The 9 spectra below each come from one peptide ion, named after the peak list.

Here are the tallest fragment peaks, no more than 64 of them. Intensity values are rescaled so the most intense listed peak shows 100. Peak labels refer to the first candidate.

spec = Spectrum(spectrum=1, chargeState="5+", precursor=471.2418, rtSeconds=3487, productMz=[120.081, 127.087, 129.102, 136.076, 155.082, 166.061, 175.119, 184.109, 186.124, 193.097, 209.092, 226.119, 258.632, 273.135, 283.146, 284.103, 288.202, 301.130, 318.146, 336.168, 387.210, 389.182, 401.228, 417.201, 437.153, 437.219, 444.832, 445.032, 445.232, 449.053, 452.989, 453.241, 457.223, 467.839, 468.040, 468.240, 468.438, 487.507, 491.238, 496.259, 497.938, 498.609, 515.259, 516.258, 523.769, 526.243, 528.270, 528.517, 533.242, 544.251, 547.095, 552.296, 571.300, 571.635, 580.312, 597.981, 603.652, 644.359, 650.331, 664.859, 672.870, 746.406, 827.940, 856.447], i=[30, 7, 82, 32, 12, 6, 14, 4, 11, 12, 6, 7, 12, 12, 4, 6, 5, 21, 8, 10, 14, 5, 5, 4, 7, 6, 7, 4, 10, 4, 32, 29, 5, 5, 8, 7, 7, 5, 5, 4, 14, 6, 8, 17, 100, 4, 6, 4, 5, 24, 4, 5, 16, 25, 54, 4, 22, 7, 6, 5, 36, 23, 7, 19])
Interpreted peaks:
- immonium F, 120.081
- internal PG-CO, 127.087
- immonium Y, 136.076
- internal PG, 155.082
- y1, 175.119
- internal GK, 186.124
- b2-H2O, 226.119
- internal YH-CO, 273.135
- y2, 288.202
- internal YH, 301.130
- internal PGY, 318.146
- y9³⁺, 387.210
- b3-H2O, 389.182
- prec-NH3⁵⁺, 467.839
- prec-NH3⁵⁺ iso1, 468.040
- prec-NH3⁵⁺ iso2, 468.240
- prec-NH3⁵⁺ iso3, 468.438
- internal YFGK, 496.259
- y12³⁺, 497.938
- y8-NH3²⁺, 515.259
- a4, 516.258
- y8²⁺, 523.769
- b4-H2O, 526.243
- b9²⁺, 533.242
- b4, 544.251
- y13³⁺, 552.296
- y14³⁺, 571.300
- y14³⁺ iso1, 571.635
- y9²⁺, 580.312
- y15³⁺, 603.652
- y10²⁺, 644.359
- internal PGYFGK, 650.331
- y11²⁺, 672.870
- y12²⁺, 746.406
- y13²⁺, 827.940
- y14²⁺, 856.447
First choice: DKYHPGYFGKLGMRNYHLR
Certainty: 0.99
Mods: none
Share of listed intensity explained: 67%
From protein: Large ribosomal subunit protein uL15 (LOC113508582, A0A7E5X521)
Precursor neutral mass: 2351.173 Da

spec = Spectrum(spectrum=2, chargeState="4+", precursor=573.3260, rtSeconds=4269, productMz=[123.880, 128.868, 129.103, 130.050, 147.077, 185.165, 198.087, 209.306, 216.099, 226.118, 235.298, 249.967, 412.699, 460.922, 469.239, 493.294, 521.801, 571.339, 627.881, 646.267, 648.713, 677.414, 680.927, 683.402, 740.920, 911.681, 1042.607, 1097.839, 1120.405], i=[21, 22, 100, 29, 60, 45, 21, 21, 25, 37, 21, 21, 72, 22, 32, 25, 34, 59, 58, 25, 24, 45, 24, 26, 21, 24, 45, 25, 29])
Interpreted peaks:
- y1-NH3, 130.050
- y1, 147.077
- internal SQ-H2O, 198.087
- internal SQ, 216.099
- b2-H2O, 226.118
- b7²⁺, 412.699
- b8²⁺, 469.239
- y9²⁺, 493.294
- y10²⁺, 521.801
- y11²⁺, 571.339
- y12²⁺, 627.881
- y13²⁺, 677.414
- y10, 1042.607
First choice: DKSQIHDIVLVGGSTRIPKVQ
Certainty: 0.90
Mods: none
Share of listed intensity explained: 54%
Precursor neutral mass: 2289.275 Da

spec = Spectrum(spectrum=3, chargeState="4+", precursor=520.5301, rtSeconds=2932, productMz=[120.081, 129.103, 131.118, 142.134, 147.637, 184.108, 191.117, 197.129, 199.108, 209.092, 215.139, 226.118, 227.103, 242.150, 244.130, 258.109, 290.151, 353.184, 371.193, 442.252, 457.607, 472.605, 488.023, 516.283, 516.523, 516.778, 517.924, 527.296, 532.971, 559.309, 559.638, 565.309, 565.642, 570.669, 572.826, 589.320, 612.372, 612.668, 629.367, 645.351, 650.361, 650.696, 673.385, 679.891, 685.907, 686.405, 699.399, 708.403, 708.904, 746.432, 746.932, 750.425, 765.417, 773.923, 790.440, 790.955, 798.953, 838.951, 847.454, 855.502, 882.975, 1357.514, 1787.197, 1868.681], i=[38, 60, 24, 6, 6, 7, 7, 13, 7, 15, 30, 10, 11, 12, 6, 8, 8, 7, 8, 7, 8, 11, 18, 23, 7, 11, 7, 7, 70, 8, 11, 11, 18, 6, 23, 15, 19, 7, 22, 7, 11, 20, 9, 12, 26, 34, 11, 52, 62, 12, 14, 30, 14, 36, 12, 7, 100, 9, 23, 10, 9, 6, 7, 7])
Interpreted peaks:
- immonium F, 120.081
- b2-H2O, 226.118
- b2-NH3, 227.103
- b2, 244.130
- internal AAF, 290.151
- y12³⁺, 472.605
- y13³⁺, 516.283
- y14³⁺, 565.309
- y14³⁺ iso1, 565.642
- y9²⁺, 572.826
- y16³⁺, 612.668
- y10²⁺, 629.367
- y11²⁺, 679.891
- y12-H2O²⁺, 699.399
- y12²⁺, 708.403
- y12²⁺ iso1, 708.904
- y13²⁺, 773.923
- y14-NH3²⁺, 838.951
- y14²⁺, 847.454
- y15²⁺, 882.975
First choice: DKAAFMGTLKKDRIREEA
Certainty: 0.90
Mods: none
Share of listed intensity explained: 36%
From protein: 60S ribosomal protein L3 (LOC113506956, A0A7E5WYP5)
Precursor neutral mass: 2078.091 Da

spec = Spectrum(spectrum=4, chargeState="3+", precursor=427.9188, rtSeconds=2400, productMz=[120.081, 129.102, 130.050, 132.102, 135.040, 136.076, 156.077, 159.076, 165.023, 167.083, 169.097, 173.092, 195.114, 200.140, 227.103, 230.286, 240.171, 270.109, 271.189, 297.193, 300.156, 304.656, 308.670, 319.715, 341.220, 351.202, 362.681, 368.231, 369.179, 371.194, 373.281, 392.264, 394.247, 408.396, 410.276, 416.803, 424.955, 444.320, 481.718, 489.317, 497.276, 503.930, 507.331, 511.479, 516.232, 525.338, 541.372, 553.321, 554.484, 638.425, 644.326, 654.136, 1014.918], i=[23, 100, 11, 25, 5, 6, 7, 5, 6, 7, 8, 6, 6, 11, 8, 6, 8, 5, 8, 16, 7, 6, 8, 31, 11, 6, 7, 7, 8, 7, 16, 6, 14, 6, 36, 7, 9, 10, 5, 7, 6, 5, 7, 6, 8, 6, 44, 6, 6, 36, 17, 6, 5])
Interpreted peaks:
- b2²⁺, 129.102
- y1, 132.102
- internal PA, 169.097
- internal PP, 195.114
- internal AK, 200.140
- internal EP, 227.103
- b2-NH3, 240.171
- y5²⁺, 271.189
- internal PAK, 297.193
- y6²⁺, 319.715
- b6-NH3²⁺, 362.681
- b3-H2O, 368.231
- b6²⁺, 371.194
- y3, 373.281
- internal PPAK, 394.247
- internal PAKL, 410.276
- y4, 444.320
- b4-H2O, 497.276
- internal PPAKL, 507.331
- internal KEEE, 516.232
- y5, 541.372
- y6, 638.425
- b5, 644.326
First choice: KKEEEPPAKLL
Certainty: 0.99
Mods: none
Share of listed intensity explained: 67%
From protein: Venom dipeptidyl peptidase 4 (LOC113501552, A0A7E5WD01)
Precursor neutral mass: 1280.735 Da

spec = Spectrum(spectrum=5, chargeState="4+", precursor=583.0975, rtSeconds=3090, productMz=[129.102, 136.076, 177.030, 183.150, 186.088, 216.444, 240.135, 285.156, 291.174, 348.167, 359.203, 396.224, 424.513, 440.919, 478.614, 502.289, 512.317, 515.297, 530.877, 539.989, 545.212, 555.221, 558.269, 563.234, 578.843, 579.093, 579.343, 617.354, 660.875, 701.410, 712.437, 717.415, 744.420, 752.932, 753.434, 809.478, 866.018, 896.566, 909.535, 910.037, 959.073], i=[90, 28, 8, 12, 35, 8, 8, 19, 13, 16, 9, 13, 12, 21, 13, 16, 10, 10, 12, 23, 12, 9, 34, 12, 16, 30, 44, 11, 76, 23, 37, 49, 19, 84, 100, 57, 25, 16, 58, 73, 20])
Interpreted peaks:
- immonium Y, 136.076
- internal AN, 186.088
- internal VAN, 285.156
- b6-H2O²⁺, 291.174
- y3, 359.203
- b4-NH3, 396.224
- y10³⁺, 440.919
- y11³⁺, 478.614
- y12³⁺, 502.289
- b5, 512.317
- y13³⁺, 539.989
- prec-NH3⁴⁺, 578.843
- prec-NH3⁴⁺ iso1, 579.093
- y9²⁺, 579.343
- y10²⁺, 660.875
- y18³⁺, 701.410
- b7, 712.437
- y11²⁺, 717.415
- y12-NH3²⁺, 744.420
- y12²⁺, 752.932
- y12²⁺ iso1, 753.434
- y13²⁺, 809.478
- y14²⁺, 866.018
- b9, 896.566
- y15²⁺, 909.535
- y15²⁺ iso1, 910.037
- y16²⁺, 959.073
First choice: KVANVSLLALYKEKKERPRS
Certainty: 0.99
Mods: none
Share of listed intensity explained: 78%
From protein: Small ribosomal subunit protein uS12 (LOC113494599, A0A7E5VKI7)
Precursor neutral mass: 2328.361 Da

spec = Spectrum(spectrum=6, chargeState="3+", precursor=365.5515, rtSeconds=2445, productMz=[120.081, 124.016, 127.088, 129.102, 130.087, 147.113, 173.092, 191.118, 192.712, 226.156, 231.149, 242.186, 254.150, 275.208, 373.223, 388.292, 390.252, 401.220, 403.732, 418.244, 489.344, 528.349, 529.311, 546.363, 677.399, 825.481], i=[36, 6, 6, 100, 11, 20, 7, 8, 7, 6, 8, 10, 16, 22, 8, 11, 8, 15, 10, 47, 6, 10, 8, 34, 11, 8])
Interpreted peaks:
- immonium F, 120.081
- b3-H2O²⁺, 127.088
- y1-H2O, 129.102
- y1-NH3, 130.087
- y1, 147.113
- internal LK, 242.186
- b3-NH3, 254.150
- y2, 275.208
- y3, 388.292
- a4, 390.252
- b4-NH3, 401.220
- y7-H2O²⁺, 403.732
- b4, 418.244
- y4, 489.344
- y5-H2O, 528.349
- y5, 546.363
- y6, 677.399
First choice: KAAFMGTLKK
Certainty: 0.99
Mods: none
Share of listed intensity explained: 85%
From protein: 60S ribosomal protein L3 (LOC113506956, A0A7E5WYP5)
Precursor neutral mass: 1093.633 Da

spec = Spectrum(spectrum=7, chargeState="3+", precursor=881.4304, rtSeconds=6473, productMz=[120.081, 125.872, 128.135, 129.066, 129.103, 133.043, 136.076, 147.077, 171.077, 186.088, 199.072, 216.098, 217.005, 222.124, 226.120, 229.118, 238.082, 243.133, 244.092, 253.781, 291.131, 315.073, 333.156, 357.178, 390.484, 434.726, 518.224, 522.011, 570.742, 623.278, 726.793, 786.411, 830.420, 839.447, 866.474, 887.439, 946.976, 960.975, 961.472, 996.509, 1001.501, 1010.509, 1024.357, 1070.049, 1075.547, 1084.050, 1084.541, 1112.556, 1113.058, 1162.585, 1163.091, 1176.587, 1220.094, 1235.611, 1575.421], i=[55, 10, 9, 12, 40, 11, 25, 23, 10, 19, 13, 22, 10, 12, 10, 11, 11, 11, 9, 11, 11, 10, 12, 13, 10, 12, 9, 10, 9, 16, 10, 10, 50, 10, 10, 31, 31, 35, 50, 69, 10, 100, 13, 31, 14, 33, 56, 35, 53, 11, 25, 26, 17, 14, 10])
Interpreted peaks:
- immonium F, 120.081
- y2-H2O, 129.066
- y2, 147.077
- y3-H2O, 186.088
- internal SGA, 216.098
- y4, 291.131
- internal FGQ, 333.156
- y7, 623.278
- b15²⁺, 830.420
- b16²⁺, 887.439
- b17²⁺, 960.975
- b17²⁺ iso1, 961.472
- b18-H2O²⁺, 1001.501
- b18²⁺, 1010.509
- b19²⁺, 1084.050
- b20²⁺, 1112.556
- b20²⁺ iso1, 1113.058
- b21²⁺, 1176.587
- b22²⁺, 1220.094
First choice: DSVRSGPFGQIFRPDNFVFGQSGAG
Certainty: 0.90
Mods: none
Share of listed intensity explained: 51%
Precursor neutral mass: 2641.269 Da

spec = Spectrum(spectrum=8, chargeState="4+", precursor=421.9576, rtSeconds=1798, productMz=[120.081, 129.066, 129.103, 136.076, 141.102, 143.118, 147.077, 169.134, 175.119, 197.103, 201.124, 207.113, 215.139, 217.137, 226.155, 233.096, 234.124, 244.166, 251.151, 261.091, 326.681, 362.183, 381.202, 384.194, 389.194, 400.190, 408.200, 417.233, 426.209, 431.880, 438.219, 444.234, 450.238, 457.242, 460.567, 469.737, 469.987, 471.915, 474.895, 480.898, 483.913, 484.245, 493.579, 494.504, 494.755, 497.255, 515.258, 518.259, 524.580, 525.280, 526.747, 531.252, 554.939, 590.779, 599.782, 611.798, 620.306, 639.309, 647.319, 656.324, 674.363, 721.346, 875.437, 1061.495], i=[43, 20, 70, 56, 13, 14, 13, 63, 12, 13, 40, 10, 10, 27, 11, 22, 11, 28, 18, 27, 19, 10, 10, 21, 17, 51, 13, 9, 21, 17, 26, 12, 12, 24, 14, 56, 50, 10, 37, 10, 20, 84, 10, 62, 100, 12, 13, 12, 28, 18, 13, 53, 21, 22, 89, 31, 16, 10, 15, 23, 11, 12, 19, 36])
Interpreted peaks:
- y2-H2O, 129.066
- y2, 147.077
- a2, 217.137
- y8²⁺, 381.202
- y13³⁺, 400.190
- y10²⁺, 438.219
- y15³⁺, 480.898
- y16³⁺, 524.580
- y12²⁺, 531.252
- y13-H2O²⁺, 590.779
- y13²⁺, 599.782
- y14-H2O²⁺, 647.319
- y14²⁺, 656.324
- y7, 674.363
- y10, 875.437
- y12, 1061.495
First choice: LMELHGEGGSGKRGEAG
Certainty: 0.99
Mods: none
Share of listed intensity explained: 27%
From protein: Small ribosomal subunit protein eS1 (LOC113498677, A0A7E5W2S7)
Precursor neutral mass: 1683.801 Da

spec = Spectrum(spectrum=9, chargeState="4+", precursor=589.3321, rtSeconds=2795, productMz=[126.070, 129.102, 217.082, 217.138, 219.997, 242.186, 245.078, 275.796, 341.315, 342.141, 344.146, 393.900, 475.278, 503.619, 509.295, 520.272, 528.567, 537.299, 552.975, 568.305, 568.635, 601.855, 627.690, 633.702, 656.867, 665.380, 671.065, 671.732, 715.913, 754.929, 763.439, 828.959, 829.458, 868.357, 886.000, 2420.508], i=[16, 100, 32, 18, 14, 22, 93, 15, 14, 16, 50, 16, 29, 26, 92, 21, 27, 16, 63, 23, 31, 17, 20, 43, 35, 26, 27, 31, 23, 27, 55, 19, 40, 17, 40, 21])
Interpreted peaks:
- a2, 217.082
- internal LK, 242.186
- b2, 245.078
- b3, 344.146
- y13³⁺, 509.295
- y9²⁺, 537.299
- y14³⁺, 552.975
- y11-NH3²⁺, 656.867
- y11²⁺, 665.380
- y17³⁺, 671.065
- y13-NH3²⁺, 754.929
- y13²⁺, 763.439
- y14²⁺, 828.959
- b7, 829.458
First choice: DEVLKIMPVQKQTRAGQRTR
Certainty: 0.90
Mods: none
Share of listed intensity explained: 51%
From protein: Small ribosomal subunit protein uS5 (LOC113507345, A0A7E5WYR8)
Precursor neutral mass: 2353.299 Da

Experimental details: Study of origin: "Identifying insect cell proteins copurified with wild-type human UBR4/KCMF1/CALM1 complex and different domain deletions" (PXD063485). Sample: Trichoplusia ni. Sample details: strain: High Five cells; material: purified recombinant human UBR4/KCMF1/CALM1 complex with copurified insect proteins; extract: HisTrap affinity and size-exclusion purification. Proteins were proteolysed with Asp-N. Mass spectrometer Orbitrap Exploris 480, fragmentation HCD.